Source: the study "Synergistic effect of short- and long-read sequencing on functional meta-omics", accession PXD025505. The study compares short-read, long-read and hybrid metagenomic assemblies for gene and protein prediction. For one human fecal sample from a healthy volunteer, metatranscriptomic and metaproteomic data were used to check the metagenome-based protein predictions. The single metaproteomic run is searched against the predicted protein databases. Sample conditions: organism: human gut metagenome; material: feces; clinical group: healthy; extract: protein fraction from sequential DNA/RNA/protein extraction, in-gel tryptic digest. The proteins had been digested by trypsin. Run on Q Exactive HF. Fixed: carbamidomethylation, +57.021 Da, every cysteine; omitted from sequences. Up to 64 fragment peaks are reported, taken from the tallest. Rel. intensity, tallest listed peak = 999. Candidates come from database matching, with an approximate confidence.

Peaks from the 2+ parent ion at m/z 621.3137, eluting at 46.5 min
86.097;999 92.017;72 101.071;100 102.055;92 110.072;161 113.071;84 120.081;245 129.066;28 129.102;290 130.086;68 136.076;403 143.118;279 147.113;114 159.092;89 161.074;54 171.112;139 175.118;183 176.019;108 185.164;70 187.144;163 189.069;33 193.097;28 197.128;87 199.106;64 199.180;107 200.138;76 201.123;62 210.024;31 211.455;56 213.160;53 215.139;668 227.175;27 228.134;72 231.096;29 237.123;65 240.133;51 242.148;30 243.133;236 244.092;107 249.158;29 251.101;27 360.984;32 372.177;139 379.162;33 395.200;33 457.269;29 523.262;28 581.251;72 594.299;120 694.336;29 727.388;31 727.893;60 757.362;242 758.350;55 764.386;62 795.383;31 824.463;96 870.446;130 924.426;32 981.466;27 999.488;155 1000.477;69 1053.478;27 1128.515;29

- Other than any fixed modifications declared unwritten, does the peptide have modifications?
  No reportable modification.

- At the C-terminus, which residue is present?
  Arginine, i.e. R.

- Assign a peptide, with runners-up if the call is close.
  LEEIYAQYGR (99%)

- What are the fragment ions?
  86.097 = Imm-L/I, 215.139 = a2, 136.076 = Imm-Y, 757.362 = y6, 243.133 = b2, 175.118 = y1, 999.488 = y8, 372.177 = b3, 870.446 = y7, 594.299 = y5, 101.071 = Imm-Q, 102.055 = Imm-E, 395.200 = y3, 523.262 = y4

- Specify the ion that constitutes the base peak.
  The peak at m/z 86.097 is Imm-L/I: the immonium ion of leucine or isoleucine.

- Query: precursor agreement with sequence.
  The error is +3.3 ppm relative to the theoretical m/z of 621.3117.

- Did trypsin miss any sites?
  Missed cleavages: none.